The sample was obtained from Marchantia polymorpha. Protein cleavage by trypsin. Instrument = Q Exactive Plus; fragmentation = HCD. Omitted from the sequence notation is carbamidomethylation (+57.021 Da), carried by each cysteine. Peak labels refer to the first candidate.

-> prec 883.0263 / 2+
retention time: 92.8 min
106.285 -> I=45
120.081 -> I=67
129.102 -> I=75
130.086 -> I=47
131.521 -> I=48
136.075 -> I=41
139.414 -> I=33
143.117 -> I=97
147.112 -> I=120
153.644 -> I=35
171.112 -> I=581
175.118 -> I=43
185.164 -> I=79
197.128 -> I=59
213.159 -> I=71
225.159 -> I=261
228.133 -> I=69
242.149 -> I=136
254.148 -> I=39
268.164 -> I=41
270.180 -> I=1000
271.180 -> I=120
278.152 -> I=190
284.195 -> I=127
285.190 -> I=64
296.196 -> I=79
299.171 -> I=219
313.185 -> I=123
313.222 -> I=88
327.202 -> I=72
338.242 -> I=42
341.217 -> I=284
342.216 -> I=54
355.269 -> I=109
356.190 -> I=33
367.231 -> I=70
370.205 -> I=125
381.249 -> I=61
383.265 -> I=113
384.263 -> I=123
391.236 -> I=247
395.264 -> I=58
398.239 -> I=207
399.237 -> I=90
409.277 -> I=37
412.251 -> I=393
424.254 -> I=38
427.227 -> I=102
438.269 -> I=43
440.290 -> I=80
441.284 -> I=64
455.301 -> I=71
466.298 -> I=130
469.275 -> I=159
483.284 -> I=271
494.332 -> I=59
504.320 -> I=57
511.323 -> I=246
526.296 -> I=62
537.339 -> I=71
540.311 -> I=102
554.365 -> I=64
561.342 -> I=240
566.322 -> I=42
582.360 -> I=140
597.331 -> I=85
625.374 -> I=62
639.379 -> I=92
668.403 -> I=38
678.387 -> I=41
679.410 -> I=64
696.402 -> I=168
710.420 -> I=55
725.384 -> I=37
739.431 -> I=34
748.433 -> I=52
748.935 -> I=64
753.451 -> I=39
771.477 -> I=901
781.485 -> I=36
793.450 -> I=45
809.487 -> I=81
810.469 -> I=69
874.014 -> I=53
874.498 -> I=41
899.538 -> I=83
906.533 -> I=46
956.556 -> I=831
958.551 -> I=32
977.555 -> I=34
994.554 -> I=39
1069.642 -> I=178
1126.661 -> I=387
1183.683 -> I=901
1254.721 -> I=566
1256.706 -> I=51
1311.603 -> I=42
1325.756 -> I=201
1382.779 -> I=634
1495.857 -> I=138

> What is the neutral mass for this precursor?
Using (m/z − 1.00728) × 2, the mass is 1764.038 Da.

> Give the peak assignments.
y1 147.112, y2 278.152, y3 391.236, y4 504.320, y5 561.342, y7 771.477, y8 899.538, y9 956.556, y10 1069.642, y11 1126.661, y12 1183.683, y13 1254.721, y14 1325.756, y15 1382.779, y16 1495.857, y16^2 748.433, b2 171.112, b3 270.180, b4 383.265, b5 440.290, b6 511.323, b7 582.360, b8 639.379, b9 696.402, b10 809.487, y1-H2O 129.102, y1-NH3 130.086, b9-H2O 678.387, a2 143.117, a4 355.269, a7 554.365, a9 668.403, a10 781.485, p-H2O^2 874.014, int VL-CO 185.164, int VL 213.159, int GGI 228.133, int LGA 242.149, int PLG 268.164, int AVL 284.195, int IGQ 299.171, int LGAA 313.185, int AVLG 341.217, int GIGQ 356.190, int PLGL 381.249, int PLGLL 494.332, int PLGLLM 625.374, y16^2 M+1 748.935

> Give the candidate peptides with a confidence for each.
VAVLGAAGGIGQPLGLLMK (prob. 99%)

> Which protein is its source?
Malate dehydrogenase (AXG93_4905s1040, A0A176VHL4), residues 37 to 55.

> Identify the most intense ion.
m/z 270.180 = b3; the first 3 residues (VAV), charge 1+.

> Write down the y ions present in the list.
y1, y2, y3, y4, y5, y7, y8, y9, y10, y11, y12, y13, y14, y15 and y16.